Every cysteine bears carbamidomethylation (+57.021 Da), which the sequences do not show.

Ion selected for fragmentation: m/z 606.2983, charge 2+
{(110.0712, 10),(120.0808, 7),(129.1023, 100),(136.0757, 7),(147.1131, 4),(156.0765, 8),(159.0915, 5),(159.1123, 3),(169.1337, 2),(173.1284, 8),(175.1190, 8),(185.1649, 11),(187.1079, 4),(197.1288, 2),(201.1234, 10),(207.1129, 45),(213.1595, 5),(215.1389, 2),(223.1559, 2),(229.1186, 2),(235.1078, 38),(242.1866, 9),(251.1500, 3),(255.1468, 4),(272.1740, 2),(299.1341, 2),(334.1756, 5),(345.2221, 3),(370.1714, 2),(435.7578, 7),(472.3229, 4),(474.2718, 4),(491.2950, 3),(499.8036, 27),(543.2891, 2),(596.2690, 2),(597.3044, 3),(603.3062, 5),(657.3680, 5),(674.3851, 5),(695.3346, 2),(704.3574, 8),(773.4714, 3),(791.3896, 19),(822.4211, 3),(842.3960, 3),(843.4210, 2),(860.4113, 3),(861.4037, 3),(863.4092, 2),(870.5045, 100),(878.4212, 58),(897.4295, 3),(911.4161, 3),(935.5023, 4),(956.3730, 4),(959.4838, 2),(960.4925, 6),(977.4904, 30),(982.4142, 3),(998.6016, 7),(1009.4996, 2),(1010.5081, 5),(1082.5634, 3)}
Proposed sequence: SFVSSTEEGLR (confident)
Elemental formula: C51H82N14O20; Calculated mass: 1210.5830 Da; Precursor error: -0.8 ppm; Explained intensity: 36%; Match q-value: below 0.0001; Order taken from the database: S1-F2, G9-L10
Labelled peaks:
175.12 y1
345.22 y3
474.27 y4
603.31 y5
704.36 y6
791.39 y7
878.42 y8
977.49 y9
235.11 b2
334.18 b3
860.41 y8-H2O
959.48 y9-H2O
207.11 a2
120.08 imm(F)

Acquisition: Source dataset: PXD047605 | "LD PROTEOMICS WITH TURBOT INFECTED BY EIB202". The analysed material came from Scophthalmus maximus. Recorded for this sample: material: liver lipid droplets; time: 48 hours post-injection; treatment: PBS injection (control). Digestion was done with trypsin. Spectra were recorded on Q Exactive HF using HCD fragmentation.